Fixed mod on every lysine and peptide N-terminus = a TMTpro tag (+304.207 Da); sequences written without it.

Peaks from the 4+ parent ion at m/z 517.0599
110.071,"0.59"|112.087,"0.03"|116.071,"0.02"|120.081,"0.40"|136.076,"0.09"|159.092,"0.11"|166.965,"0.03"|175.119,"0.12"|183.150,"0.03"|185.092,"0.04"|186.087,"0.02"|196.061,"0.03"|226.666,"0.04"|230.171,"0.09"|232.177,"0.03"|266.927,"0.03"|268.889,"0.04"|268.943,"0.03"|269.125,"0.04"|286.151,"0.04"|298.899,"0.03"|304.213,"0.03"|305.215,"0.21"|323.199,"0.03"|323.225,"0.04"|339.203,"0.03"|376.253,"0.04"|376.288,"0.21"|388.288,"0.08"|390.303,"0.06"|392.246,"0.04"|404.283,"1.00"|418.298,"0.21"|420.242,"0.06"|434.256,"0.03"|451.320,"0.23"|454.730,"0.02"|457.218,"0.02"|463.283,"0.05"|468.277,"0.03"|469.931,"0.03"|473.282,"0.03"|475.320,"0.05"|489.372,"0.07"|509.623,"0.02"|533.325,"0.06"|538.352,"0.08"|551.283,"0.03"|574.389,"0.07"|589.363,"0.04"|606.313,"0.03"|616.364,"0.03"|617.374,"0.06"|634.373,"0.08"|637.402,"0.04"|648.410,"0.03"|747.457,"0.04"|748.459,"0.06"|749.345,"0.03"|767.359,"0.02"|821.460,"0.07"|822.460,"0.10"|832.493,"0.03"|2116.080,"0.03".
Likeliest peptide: VANPKDIIHFFR, probability 0.98
Elemental formula: C85[13C]14H155N21[15N]4O22; Calculated mass: 2064.2130 Da; Error: -1.2 ppm; Matched intensity: 51%; Cleavages seen: 6 of 11; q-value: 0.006; Source protein: Double-strand break repair protein MRE11 (MRE11, P49959); Position in protein: 389-400; Neutral mass: 2064.210 Da; Stretches of unproven order: P4-D6, H9-F11
Labelled peaks:
imm. H 110.071
imm. R-NH3 112.087
imm. F 120.081
y1 175.119
internal AN 186.087
tag ion 305.215
a1 376.288
b1 404.283
b2 475.320
b3 589.363
y4 606.313
b6++ 617.374
y6 832.493

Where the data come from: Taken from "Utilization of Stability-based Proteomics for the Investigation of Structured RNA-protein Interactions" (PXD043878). Species: Homo sapiens. Recorded for this sample: strain: LNCaP; material: nuclear lysate. Proteins were cut into peptides with trypsin. MS instrument: Orbitrap Exploris 480 | fragmentation: HCD.